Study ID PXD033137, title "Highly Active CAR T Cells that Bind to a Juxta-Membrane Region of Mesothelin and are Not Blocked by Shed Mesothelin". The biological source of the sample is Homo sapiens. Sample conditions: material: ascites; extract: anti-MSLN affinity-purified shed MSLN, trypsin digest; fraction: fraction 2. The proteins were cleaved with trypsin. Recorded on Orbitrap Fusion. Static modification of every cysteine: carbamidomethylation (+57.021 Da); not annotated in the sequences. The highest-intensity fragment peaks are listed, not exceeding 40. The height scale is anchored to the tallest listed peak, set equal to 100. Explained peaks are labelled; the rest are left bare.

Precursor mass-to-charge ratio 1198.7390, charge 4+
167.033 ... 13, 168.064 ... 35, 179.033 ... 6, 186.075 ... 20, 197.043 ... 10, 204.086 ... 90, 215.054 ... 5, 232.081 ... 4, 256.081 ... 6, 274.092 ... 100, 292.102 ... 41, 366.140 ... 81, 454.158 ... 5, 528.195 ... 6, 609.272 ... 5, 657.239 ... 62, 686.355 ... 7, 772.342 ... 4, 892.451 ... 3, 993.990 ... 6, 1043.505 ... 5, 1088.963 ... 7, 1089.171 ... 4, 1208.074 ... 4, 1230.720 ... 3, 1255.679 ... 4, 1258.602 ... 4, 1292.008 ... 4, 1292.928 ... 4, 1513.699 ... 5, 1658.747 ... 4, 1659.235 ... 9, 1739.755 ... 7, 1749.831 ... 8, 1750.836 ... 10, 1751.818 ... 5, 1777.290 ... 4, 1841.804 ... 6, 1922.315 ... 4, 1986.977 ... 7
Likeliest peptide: unassigned
Neutral mass: 4790.927 Da